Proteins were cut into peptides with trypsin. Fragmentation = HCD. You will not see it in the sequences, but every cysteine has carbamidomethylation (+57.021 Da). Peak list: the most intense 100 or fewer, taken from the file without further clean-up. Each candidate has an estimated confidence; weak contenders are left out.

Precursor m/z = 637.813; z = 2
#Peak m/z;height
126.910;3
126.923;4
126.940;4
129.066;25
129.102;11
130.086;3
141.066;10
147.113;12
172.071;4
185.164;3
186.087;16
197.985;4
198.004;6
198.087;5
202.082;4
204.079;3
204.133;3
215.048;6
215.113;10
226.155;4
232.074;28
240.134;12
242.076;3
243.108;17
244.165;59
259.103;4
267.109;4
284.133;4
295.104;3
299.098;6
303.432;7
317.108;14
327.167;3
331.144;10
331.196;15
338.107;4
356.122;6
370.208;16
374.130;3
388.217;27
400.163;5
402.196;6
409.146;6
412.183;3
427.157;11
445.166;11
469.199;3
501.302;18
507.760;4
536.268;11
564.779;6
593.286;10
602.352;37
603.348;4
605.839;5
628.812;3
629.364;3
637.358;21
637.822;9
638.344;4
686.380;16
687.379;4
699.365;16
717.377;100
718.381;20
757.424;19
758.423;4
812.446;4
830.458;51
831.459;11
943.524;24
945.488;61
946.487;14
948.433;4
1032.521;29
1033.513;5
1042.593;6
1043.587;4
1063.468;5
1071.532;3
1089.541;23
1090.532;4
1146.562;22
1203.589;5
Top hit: AGGGSDIDTLGSPK (0.99)
Elemental formula: C52H87N15O22 | Monoisotopic mass: 1273.6150 Da | Matched intensity: 70% | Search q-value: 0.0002
Marked peaks:
147.113  y1
244.165  y2
331.196  y3
388.217  y4
501.302  y5
602.352  y6
717.377  y7
830.458  y8
945.488  y9
1032.521  y10
1089.541  y11
1146.562  y12
1203.589  y13
129.066  b2
186.087  b3
243.108  b4
445.166  b6
129.102  y1-18
130.086  y1-17
226.155  y2-18
370.208  y4-18
699.365  y7-18
812.446  y8-18
507.760  y10-18^2+
1071.532  y11-18
536.268  y11-18^2+
564.779  y12-18^2+
593.286  y13-18^2+
427.157  b6-18
215.113  a4
628.812  p-18^2+
172.071  internal GGG
202.082  internal GGS
259.103  internal GGGS
317.108  internal GGSD
718.381  y7 iso1
831.459  y8 iso1
946.487  y9 iso1
Likely interfering peptide: ACVSVAGPTQVGK, 2+, precursor 637.33. Ions: y2 204.133, b2 232.074, b3 331.144, y6 629.364, y7 686.380, y8 757.424, y10 943.524, y11 1042.593